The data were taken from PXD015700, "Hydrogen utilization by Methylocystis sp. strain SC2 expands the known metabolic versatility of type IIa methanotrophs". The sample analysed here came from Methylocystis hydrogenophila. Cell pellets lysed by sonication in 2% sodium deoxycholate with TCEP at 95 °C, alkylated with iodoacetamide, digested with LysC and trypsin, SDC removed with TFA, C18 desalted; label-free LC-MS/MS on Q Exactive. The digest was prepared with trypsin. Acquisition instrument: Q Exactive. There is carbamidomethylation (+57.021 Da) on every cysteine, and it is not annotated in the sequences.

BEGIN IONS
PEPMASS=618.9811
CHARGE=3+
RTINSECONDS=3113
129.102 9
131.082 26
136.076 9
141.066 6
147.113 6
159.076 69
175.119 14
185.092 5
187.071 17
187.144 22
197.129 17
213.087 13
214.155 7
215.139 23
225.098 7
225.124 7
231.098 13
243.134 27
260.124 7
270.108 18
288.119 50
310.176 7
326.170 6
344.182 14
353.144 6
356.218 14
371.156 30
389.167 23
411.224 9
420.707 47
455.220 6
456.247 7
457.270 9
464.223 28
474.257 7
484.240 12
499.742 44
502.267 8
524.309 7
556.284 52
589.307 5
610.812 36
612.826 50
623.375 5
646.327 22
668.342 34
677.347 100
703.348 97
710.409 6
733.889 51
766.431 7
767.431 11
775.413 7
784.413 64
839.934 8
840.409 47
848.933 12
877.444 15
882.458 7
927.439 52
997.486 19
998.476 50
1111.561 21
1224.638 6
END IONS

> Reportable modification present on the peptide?
Modifications to report: none.

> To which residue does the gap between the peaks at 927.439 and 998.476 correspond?
The gap amounts to 71.037; the matching residue is alanine (A) at residue mass 71.037.

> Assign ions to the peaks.
175.119 → y1 +R
589.307 → y6
646.327 → y7 +G
703.348 → y8 +G
840.409 → y9 +H
420.707 → y9++
927.439 → y10 +S
464.223 → y10++
998.476 → y11 +A
499.742 → y11++
1111.561 → y12 +L
556.284 → y12++
1224.638 → y13 +L
612.826 → y13++
733.889 → y15++ +IE
784.413 → y16++ +T
848.933 → y17++ +E
877.444 → y18++ +G
159.076 → b2 +TG
288.119 → b3 +E
389.167 → b4 +T
455.220 → y10-H2O++
775.413 → y16-H2O++
839.934 → y17-H2O++
141.066 → b2-H2O
270.108 → b3-H2O
371.156 → b4-H2O
484.240 → b5-H2O
131.082 → a2
260.124 → a3
187.071 → internal-GE
187.144 → internal-TI-CO
197.129 → internal-TI-H2O
213.087 → internal-ET-H2O
215.139 → internal-TI
225.098 → internal-SH
225.124 → internal-IE-H2O
231.098 → internal-ET
243.134 → internal-IE
326.170 → internal-ETI-H2O
344.182 → internal-ETI
356.218 → internal-IEL

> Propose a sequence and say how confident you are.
{"TGETIELLASHGGSGAQAR": "99%"}

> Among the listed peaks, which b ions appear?
b2, b3 and b4.

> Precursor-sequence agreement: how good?
The error is -0.9 ppm, given a calculated m/z of 618.9817.